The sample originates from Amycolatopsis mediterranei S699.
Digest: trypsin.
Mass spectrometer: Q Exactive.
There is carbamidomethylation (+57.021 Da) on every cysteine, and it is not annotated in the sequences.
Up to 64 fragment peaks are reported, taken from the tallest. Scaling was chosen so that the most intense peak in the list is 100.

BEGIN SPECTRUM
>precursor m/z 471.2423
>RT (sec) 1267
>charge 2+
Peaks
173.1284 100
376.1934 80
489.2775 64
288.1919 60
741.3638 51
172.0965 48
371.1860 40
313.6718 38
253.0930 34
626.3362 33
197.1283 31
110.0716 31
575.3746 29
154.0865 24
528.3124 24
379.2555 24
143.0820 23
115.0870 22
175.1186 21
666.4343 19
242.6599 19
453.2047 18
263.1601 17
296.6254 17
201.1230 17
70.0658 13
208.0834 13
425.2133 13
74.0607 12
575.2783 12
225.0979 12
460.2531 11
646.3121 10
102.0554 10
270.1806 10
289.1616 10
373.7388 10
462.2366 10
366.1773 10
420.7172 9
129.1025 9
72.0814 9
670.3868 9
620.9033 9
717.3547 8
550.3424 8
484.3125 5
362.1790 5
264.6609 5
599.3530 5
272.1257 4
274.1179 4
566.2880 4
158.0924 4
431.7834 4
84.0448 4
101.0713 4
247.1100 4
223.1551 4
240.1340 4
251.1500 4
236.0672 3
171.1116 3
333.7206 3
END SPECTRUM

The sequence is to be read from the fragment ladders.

The precursor at m/z 471.2423 with charge 2+ has a neutral mass of 940.470 Da.

We read the y series from the C-terminus, starting from water plus a proton (19.018):
y1 175.1186: +156.1008 = R
y(n) 289.1616: +114.0430 = maybe N, or G + G
y(n) 376.1934: +87.0318 = S
y(n) 489.2775: +113.0841 = L/I
y(n) 626.3362: +137.0587 = H
y(n) 741.3638: +115.0276 = D
How far from the last y ion to MH+? 200.11 = a gap consistent with L/I + S, or T + V

The b series goes from the N-terminus, and its starting value is a proton (1.007):
b2 201.1230: +200.1157 = a gap consistent with L/I + S, or T + V
b4 453.2047: +252.0817 = a gap consistent with D + H
b5 566.2880: +113.0833 = L/I

So far the sequence reads {200.1157}DHLS{114.0430}R, with masses in place of the unread parts. Mass does not tell L from I, so L stands for either.

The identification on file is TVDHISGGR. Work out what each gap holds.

- TV: calculated 200.116, observed 200.1157
- GG: calculated 114.043, observed 114.0430
The peptide's calculated mass is 940.473 Da.

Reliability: confident, 98%
Fragment annotation: immonium V 72.0814, a1 74.0607, immonium H 110.0716, y1-NH3 158.0924, a2 173.1284, y1 175.1186, b2 201.1230, int. HI-CO 223.1551, int. DH-CO 225.0979, int. HI 251.1500, int. DH 253.0930, y3 289.1616, y6^2 313.6718, y7-H2O^2 362.1790, int. DHI 366.1773, y7^2 371.1860, y4 376.1934, y8^2 420.7172, a4 425.2133, b4 453.2047, prec-H2O^2 462.2366, y5 489.2775, b5 566.2880, y6 626.3362, y7 741.3638